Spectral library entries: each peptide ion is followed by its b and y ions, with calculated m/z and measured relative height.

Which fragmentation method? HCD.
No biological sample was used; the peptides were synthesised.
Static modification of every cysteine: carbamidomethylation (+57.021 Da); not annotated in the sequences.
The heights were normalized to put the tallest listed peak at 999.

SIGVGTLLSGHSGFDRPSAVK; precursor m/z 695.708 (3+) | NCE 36
BEGIN PEAKS
147.113(270) "y1";
201.123(899) "b2";
246.181(80) "y2";
258.145(999) "b3";
317.218(40) "y3";
357.213(30) "b4";
404.250(30) "y4";
501.303(160) "y5";
600.810(210) "y11^2";
628.366(30) "b7";
629.320(210) "y12^2";
657.404(400) "y6";
672.836(410) "y13^2";
729.378(360) "y14^2";
772.431(70) "y7";
785.920(240) "y15^2";
792.910(40) "b16^2";
836.444(80) "y16^2";
864.955(470) "y17^2";
914.489(70) "y18^2";
919.500(80) "y8";
943.000(370) "y19^2";
976.521(400) "y9";
1063.553(639) "y10";
1200.612(200) "y11";
1257.633(310) "y12";
1344.666(619) "y13";
1457.750(210) "y14";
1570.834(40) "y15"
END PEAKS

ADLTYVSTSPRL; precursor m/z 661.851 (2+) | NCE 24
BEGIN PEAKS
187.071(40) "b2";
300.155(190) "b3";
385.256(180) "y3";
401.203(300) "b4";
461.753(20) "y8^2";
472.288(230) "y4";
512.277(30) "y9^2";
564.266(160) "b5";
568.819(50) "y10^2";
573.336(230) "y5";
596.304(10) "b11^2";
660.367(999) "y6";
663.335(140) "b6";
750.367(30) "b7";
759.436(779) "y7";
922.499(480) "y8";
1023.547(240) "y9";
1136.631(20) "y10"
END PEAKS

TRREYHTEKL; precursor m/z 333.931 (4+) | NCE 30
BEGIN PEAKS
132.102(250) "y1";
207.632(190) "b3^2";
258.156(639) "b2";
260.197(470) "y2";
272.154(829) "b4^2";
281.812(270) "b6^3";
315.495(130) "b7^3";
353.685(490) "b5^2";
358.509(220) "b8^3";
389.239(130) "y3";
401.207(420) "b9^3";
422.215(999) "b6^2";
472.738(240) "b7^2";
490.287(110) "y4";
537.260(689) "b8^2";
706.363(90) "b5"
END PEAKS

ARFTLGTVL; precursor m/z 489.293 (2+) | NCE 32
BEGIN PEAKS
132.102(340) "y1";
228.146(20) "b2";
231.170(180) "y2";
374.211(40) "b7^2";
476.262(100) "b4";
589.346(150) "b5";
646.367(240) "b6";
747.415(999) "b7";
846.483(360) "b8"
END PEAKS

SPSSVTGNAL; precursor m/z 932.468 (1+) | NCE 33
BEGIN PEAKS
185.092(916) "b2";
203.139(104) "y2";
272.124(791) "b3";
317.182(104) "y3";
359.156(874) "b4";
374.203(42) "y4";
458.225(999) "b5";
475.251(312) "y5";
559.272(458) "b6";
574.320(83) "y6";
616.294(229) "b7";
730.337(250) "b8";
801.374(375) "b9";
845.436(83) "y9"
END PEAKS

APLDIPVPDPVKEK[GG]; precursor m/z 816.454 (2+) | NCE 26
BEGIN PEAKS
169.097(50) "b2";
261.156(60) "y1";
282.181(30) "b3";
390.198(40) "y2";
397.208(370) "b4";
463.751(20) "y7^2";
510.292(539) "b5";
518.293(80) "y3";
561.811(20) "y9^2";
607.345(30) "b6";
618.353(30) "y10^2";
675.867(10) "y11^2";
686.380(10) "b13^2";
706.413(130) "b7";
714.414(280) "y5";
732.409(10) "y12^2";
780.935(70) "y13^2";
829.441(10) "y6";
918.493(80) "b9";
926.494(400) "y7";
1025.563(40) "y8";
1114.614(30) "b11";
1122.615(999) "y9";
1235.699(70) "y10";
1242.709(10) "b12";
1350.726(50) "y11";
1371.752(30) "b13";
1463.810(20) "y12"
END PEAKS

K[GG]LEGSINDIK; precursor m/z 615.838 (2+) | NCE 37
BEGIN PEAKS
147.113(589) "y1";
260.197(709) "y2";
315.166(70) "b5^2";
356.229(220) "b2";
375.224(210) "y3";
485.272(330) "b3";
489.267(430) "y4";
542.293(30) "b4";
602.351(130) "y5";
629.325(120) "b5";
689.383(110) "y6";
742.409(100) "b6";
746.404(609) "y7";
856.452(30) "b7";
875.447(999) "y8";
971.479(150) "b8";
988.531(450) "y9"
END PEAKS

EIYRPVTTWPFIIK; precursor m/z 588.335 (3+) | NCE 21
BEGIN PEAKS
147.113(50) "y1";
243.134(60) "b2";
260.197(30) "y2";
309.205(280) "y5^2";
373.281(20) "y3";
402.244(140) "y6^2";
452.768(70) "y7^2";
480.761(20) "b8^2";
503.292(30) "y8^2";
520.349(40) "y4";
573.801(20) "b9^2";
601.353(40) "y10^2";
617.402(999) "y5";
679.403(70) "y11^2";
758.420(20) "b6";
760.935(400) "y12^2";
803.481(250) "y6";
817.477(20) "y13^2";
859.467(30) "b7";
904.529(170) "y7";
960.515(60) "b8";
1005.577(90) "y8";
1146.594(20) "b9"
END PEAKS

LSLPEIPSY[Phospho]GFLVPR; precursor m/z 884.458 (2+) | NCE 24
BEGIN PEAKS
272.172(80) "y2";
371.240(20) "y3";
540.303(70) "b5";
558.268(30) "y9^2";
614.810(30) "y10^2";
653.387(100) "b6";
688.414(10) "y6";
727.858(999) "y12^2";
784.400(170) "y13^2";
1018.476(10) "y8";
1115.529(699) "y9";
1228.613(70) "y10";
1454.708(70) "y12";
1496.744(20) "b13"
END PEAKS

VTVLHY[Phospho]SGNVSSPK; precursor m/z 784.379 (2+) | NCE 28
BEGIN PEAKS
147.113(100) "y1";
201.123(120) "b2";
244.166(999) "y2";
300.192(170) "b3";
331.198(280) "y3";
413.276(80) "b4";
418.230(200) "y4";
517.298(70) "y5";
526.234(20) "b9^2";
550.335(260) "b5";
575.768(20) "b10^2";
578.245(789) "y10^2";
619.284(10) "b11^2";
634.787(759) "y11^2";
684.321(360) "y12^2";
688.362(90) "y7";
734.845(220) "y13^2";
775.394(859) "y8";
793.364(220) "b6";
880.396(60) "b7";
1018.424(579) "y9";
1051.461(140) "b9";
1150.529(250) "b10";
1155.483(589) "y10";
1237.561(80) "b11";
1268.567(150) "y11";
1324.593(90) "b12"
END PEAKS

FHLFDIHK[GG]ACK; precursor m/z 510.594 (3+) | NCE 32
BEGIN PEAKS
147.113(130) "y1";
285.135(999) "b2";
307.143(170) "y2";
378.181(190) "y3";
379.192(410) "y5^2";
398.219(300) "b3";
435.734(539) "y6^2";
493.248(110) "y7^2";
545.287(20) "b4";
566.782(340) "y8^2";
576.801(30) "b8^2";
620.318(490) "y4";
623.324(619) "y9^2";
660.314(260) "b5";
691.854(120) "y10^2";
757.377(300) "y5";
773.398(80) "b6";
870.461(70) "y6";
985.488(170) "y7";
1132.557(60) "y8"
END PEAKS